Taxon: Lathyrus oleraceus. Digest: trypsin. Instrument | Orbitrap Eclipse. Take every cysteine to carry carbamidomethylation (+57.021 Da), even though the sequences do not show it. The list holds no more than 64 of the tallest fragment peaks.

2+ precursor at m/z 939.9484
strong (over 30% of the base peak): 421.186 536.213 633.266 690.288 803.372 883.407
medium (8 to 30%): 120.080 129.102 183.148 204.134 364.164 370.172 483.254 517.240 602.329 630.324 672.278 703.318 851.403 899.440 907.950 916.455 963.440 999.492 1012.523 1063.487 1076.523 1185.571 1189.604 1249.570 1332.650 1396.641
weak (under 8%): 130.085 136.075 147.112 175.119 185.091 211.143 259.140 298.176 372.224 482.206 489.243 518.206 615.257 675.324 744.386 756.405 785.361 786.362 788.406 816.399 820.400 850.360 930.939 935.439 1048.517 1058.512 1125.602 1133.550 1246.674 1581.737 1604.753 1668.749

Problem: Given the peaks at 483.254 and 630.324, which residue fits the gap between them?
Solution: The residue matching the gap of 147.070 is phenylalanine (F), residue mass 147.068.

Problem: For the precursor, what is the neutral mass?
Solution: The expression (m/z − 1.00728) × 2 evaluates to 1877.882 Da.

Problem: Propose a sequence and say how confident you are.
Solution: IPSGQFWM[Oxidation]LLGPN[Deamidated]GCGK
Confidence in the match: 0.99

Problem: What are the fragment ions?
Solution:
147.112: y1
204.134: y2
364.164: y3
421.186: y4
536.213: y5
633.266: y6
690.288: y7
803.372: y8
916.455: y9
1063.487: y10
1249.570: y11
1396.641: y12
1668.749: y15
883.407: y16++
211.143: b2
298.176: b3
483.254: b5
630.324: b6
816.399: b7
963.440: b8
1076.523: b9
1189.604: b10
129.102: y1-H2O
130.085: y1-NH3
999.492: y10-CH4SO
1185.571: y11-CH4SO
1604.753: y15-CH4SO
851.403: y16-CH4SO++
899.440: b8-CH4SO
1012.523: b9-CH4SO
1058.512: b9-H2O
1125.602: b10-CH4SO
183.148: a2
602.329: a6
788.406: a7
935.439: a8
907.950: p-CH4SO++
930.939: p-H2O++
185.091: internal PS
370.172: internal PSGQ
517.240: internal PSGQF
703.318: internal PSGQFW
120.080: immonium F

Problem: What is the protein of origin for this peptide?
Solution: ABC transporter I member 10 (KIW84_052005, A0A9D4WQY7, Pisum sativum), residues 75 to 91.

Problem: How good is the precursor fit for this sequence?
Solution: The calculated value is m/z 939.9475, and the resulting error is +1.0 ppm.

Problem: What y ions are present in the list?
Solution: y1, y2, y3, y4, y5, y6, y7, y8, y9, y10, y11, y12, y15 and y16.